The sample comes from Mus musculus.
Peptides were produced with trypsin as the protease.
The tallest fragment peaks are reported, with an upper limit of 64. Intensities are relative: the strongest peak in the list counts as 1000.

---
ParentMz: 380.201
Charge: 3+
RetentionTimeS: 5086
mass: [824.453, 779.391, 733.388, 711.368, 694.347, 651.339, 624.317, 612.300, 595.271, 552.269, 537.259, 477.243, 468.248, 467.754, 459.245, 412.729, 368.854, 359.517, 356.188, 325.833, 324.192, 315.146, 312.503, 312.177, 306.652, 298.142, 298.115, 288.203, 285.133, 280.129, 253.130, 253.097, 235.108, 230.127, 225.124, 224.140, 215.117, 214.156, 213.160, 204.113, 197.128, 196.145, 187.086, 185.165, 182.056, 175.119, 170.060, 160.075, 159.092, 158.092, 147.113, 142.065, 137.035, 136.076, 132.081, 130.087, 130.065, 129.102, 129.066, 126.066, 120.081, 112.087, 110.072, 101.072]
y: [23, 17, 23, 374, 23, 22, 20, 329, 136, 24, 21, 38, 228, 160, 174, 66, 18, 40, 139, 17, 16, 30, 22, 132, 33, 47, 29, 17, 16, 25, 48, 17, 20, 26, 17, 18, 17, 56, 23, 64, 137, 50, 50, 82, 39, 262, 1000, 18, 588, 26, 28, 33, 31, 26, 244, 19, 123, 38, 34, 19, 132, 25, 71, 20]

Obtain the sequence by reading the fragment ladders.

Given a precursor m/z of 380.201 and a charge of 3+, the neutral mass equals 1137.581 Da.

The y series goes from the C-terminus, and its starting value is water plus a proton (19.018):
y1 175.119: +156.101 = R
y2 312.177: +137.058 = H
y3 459.245: +147.068 = F
y4 612.300: +153.055 = H(+15.99)
y5 711.368: +99.068 = V
y6 824.453: +113.085 = L/I
Subtract the last y ion from the whole peptide (MH+): 314.14 = a mass that would fit Q + W

Partial sequence: [314.14 Da]LVH(ox)FHR. Each L may be isoleucine.

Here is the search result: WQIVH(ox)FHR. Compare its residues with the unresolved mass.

Gap 314.14 -> WQ (314.138)
Peptide mass: 1137.583 Da (calculated).

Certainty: 0.90
Fragment assignments: {"y1": 175.119, "y2": 312.177, "y3": 459.245, "y3 2+": 230.127, "y4": 612.300, "y4 2+": 306.652, "y5": 711.368, "y5 2+": 356.188, "y6": 824.453, "y6 2+": 412.729, "b2": 315.146, "y1-NH3": 158.092, "y4-NH3": 595.271, "y4-NH3 2+": 298.142, "y5-NH3": 694.347, "y7-NH3 2+": 468.248, "b2-NH3": 298.115, "IV-CO internal": 185.165, "IV internal": 213.160, "VH(ox) internal": 253.130, "FH internal": 285.133, "VH(ox)FH internal": 537.259, "Q immonium": 101.072, "H immonium": 110.072, "R-NH3 immonium": 112.087, "F immonium": 120.081, "W immonium": 159.092}